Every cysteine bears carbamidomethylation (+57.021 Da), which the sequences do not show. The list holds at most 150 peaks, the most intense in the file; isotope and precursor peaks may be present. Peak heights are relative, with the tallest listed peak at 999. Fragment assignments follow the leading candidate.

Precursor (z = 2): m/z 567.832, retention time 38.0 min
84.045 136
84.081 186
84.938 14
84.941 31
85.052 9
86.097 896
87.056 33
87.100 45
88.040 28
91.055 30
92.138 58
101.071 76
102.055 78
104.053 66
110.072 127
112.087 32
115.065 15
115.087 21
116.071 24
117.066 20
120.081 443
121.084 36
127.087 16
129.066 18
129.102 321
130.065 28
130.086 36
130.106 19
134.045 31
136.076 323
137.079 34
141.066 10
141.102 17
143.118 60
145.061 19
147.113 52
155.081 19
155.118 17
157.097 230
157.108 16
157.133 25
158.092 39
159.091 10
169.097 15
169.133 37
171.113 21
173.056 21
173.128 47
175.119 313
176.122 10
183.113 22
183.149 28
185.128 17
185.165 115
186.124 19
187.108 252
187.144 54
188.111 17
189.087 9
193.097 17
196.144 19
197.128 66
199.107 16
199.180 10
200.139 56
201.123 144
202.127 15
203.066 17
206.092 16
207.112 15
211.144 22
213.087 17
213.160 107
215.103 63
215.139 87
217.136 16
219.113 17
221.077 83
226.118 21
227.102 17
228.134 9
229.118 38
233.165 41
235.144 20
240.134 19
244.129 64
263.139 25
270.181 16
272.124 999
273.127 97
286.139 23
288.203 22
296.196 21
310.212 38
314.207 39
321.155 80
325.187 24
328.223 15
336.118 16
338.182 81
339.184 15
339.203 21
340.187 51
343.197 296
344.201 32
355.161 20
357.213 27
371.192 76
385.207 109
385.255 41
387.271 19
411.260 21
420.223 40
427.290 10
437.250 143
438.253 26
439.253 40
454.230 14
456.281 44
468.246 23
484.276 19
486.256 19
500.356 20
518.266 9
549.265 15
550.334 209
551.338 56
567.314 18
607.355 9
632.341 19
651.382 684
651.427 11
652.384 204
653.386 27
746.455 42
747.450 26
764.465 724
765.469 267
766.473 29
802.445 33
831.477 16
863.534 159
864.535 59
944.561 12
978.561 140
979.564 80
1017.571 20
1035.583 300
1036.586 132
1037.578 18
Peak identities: {"175.119": "y1", "338.182": "y2", "437.250": "y3", "550.334": "y4", "651.382": "y5", "764.465": "y6", "863.534": "y7", "978.561": "y8", "1035.583": "y9", "157.097": "b2", "272.124": "b3", "371.192": "b4", "484.276": "b5", "157.108": "y1-H2O", "158.092": "y1-NH3", "321.155": "y2-NH3", "420.223": "y3-NH3", "746.455": "y6-H2O", "1017.571": "y9-H2O", "129.102": "a2", "244.129": "a3", "343.197": "a4", "456.281": "a5", "145.061": "int GD-CO", "173.056": "int GD", "185.165": "int VL-CO", "187.108": "int DV-CO", "187.144": "int LT-CO", "197.128": "int LT-H2O", "213.160": "int VL", "215.103": "int DV", "215.139": "int LT", "235.144": "int VY-CO", "263.139": "int VY", "296.196": "int VLT-H2O", "310.212": "int LTI-H2O", "314.207": "int VLT", "328.223": "int LTI", "385.207": "int GDVL", "427.290": "int VLTI", "86.097": "imm L/I", "88.040": "imm D", "112.087": "imm R-NH3", "136.076": "imm Y", "87.100": "imm L/I isotope", "130.106": "a2 isotope", "137.079": "imm Y isotope", "176.122": "y1 isotope", "188.111": "int DV-CO isotope", "273.127": "b3 isotope", "339.184": "y2 isotope", "344.201": "a4 isotope", "438.253": "y3 isotope", "551.338": "y4 isotope", "652.384": "y5 isotope", "653.386": "y5 2nd isotope", "765.469": "y6 isotope", "766.473": "y6 2nd isotope", "864.535": "y7 isotope", "979.564": "y8 isotope", "1036.586": "y9 isotope"}
Proposed peptides:
* VGDVLTIVYR [99%]
Modifications: none
Calculated mass: 1133.6445 Da
Explained intensity: 73%
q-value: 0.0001
Neutral mass: 1133.649 Da
Order not shown by the fragments: none

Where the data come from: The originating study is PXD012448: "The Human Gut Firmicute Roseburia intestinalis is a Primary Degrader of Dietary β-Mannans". Species: Roseburia intestinalis L1-82. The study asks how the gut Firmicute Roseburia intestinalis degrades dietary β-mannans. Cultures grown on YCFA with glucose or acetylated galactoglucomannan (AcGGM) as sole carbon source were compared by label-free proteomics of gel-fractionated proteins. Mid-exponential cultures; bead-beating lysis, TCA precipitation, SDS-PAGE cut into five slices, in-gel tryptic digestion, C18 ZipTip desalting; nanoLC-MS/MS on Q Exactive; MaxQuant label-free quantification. Sample conditions: strain: L1-82; genome: PRJNA30005; medium: YCFA with 0.5% glucose; time: mid-exponential phase. The proteins were cleaved with trypsin. MS/MS on Q Exactive, fragmentation by HCD.